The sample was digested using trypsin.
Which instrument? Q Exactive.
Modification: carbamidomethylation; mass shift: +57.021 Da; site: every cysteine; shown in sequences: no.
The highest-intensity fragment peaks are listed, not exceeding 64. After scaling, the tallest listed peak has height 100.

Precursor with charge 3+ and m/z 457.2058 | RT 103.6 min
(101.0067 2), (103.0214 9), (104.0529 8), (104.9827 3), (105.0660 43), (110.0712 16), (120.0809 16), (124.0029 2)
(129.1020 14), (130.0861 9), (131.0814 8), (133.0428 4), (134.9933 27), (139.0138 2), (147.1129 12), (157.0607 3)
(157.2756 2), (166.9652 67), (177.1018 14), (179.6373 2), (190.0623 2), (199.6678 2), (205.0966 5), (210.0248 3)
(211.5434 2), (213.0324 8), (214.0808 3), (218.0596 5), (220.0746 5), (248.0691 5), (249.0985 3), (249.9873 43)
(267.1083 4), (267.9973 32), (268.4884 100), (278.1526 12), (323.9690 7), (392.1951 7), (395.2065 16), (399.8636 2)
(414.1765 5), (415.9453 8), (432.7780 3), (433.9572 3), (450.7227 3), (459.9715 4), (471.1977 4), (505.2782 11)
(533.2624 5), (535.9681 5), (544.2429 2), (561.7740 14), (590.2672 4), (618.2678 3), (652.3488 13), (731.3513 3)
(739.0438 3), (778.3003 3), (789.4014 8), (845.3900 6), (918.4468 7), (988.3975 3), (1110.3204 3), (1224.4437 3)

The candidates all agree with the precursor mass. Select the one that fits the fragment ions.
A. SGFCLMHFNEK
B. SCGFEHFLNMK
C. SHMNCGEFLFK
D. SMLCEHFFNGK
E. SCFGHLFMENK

B.

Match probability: 99%
Interpreted peaks: {"104.0529": "Imm-M", "110.0712": "Imm-H", "120.0809": "Imm-F", "129.1020": "y1-H2O", "130.0861": "y1-NH3", "133.0428": "Imm-C(cam)", "147.1129": "y1", "220.0746": "a2", "248.0691": "b2", "278.1526": "y2", "392.1951": "y3", "395.2065": "y6++", "414.1765": "internal FEH", "450.7227": "y7-H2O++", "471.1977": "internal GFEH", "505.2782": "y4", "533.2624": "y8++", "561.7740": "y9++", "652.3488": "y5", "789.4014": "y6", "918.4468": "y7"}